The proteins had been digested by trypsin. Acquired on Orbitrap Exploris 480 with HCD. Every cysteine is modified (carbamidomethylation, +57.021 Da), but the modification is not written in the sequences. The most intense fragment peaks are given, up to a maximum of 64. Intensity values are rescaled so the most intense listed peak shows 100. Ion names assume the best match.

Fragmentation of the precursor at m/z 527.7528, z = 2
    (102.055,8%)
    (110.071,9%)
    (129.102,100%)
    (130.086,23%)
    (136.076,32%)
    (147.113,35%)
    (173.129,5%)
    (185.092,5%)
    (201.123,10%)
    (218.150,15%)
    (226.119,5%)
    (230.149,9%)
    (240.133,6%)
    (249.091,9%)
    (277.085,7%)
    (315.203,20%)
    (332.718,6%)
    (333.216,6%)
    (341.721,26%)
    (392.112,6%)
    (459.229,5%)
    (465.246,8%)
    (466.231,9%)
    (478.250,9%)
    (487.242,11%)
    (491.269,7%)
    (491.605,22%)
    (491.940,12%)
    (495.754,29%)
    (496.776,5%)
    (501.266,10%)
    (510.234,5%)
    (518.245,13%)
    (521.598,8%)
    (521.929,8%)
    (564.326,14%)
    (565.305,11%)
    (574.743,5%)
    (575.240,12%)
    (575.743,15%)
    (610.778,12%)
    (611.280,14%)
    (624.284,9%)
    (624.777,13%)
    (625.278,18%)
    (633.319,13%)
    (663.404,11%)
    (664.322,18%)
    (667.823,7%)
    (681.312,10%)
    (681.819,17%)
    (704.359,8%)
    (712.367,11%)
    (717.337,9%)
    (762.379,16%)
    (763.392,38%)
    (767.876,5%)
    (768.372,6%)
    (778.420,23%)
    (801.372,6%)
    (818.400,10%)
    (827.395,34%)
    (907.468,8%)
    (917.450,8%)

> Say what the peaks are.
- y1 +K, 147.113
- y4 +NFR, 564.326
- y6 +DV, 778.420
- y7 +E, 907.468
- b2 +M(ox)E, 277.085
- b3 +D, 392.112
- y1-H2O, 129.102
- y1-NH3, 130.086
- a2, 249.091
- prec-CH4SO++, 495.754
- E immonium, 102.055

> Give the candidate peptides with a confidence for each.
M(ox)EDVNFRK
Confidence: firm
Runners-up: nothing close

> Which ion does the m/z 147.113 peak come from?
The m/z 147.113 peak is y1, meaning the last residue (K), charge 1+.

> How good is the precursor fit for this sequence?
That is an error of -0.3 ppm, since the calculated m/z is 527.7529.

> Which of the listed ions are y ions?
y1, y4, y6 and y7.

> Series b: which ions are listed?
b2 and b3.